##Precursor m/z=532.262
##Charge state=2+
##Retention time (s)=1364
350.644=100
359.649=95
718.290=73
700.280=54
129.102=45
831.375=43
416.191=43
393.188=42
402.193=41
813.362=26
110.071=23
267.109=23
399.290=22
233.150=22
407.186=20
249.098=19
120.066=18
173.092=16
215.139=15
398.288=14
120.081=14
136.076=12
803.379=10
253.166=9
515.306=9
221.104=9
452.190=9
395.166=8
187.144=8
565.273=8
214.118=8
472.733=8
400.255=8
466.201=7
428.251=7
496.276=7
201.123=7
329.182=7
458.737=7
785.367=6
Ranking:
1. EHQAHDILT (confidence 0.99)
Modified residues: none
Molecular formula: C45H70N14O16
Explained intensity: 68%
Backbone bonds with an ion: 6 of 8
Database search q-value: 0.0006
From protein: 26S proteasome non-ATPase regulatory subunit 13 (PSMD13, Q9UNM6)
Position in protein: 368-376
Order taken from the database: E1-H2, H5-D6
Fragment matches:
| m/z | ion |
|---|---|
| 110.071 | immonium H |
| 120.066 | y(1) |
| 215.139 | y(2)-H2O |
| 233.150 | y(2) |
| 249.098 | b(2)-H2O |
| 267.109 | b(2) |
| 350.644 | b(6)-H2O^2+ |
| 359.649 | b(6)^2+ |
| 395.166 | b(3) |
| 407.186 | b(7)-H2O^2+ |
| 416.191 | b(7)^2+ |
| 452.190 | internal QAHD |
| 458.737 | y(8)-H2O^2+ |
| 466.201 | b(4) |
| 472.733 | b(8)^2+ |
| 700.280 | b(6)-H2O |
| 718.290 | b(6) |
| 803.379 | a(7) |
| 813.362 | b(7)-H2O |
| 831.375 | b(7) |

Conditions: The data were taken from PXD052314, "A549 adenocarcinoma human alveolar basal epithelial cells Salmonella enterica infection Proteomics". Species listed for the study: Escherichia coli and Homo sapiens. Experimental condition: strain: A549; material: cells. Protease digestion: not performed. Fragmentation by HCD; spectra measured on Orbitrap Exploris 480.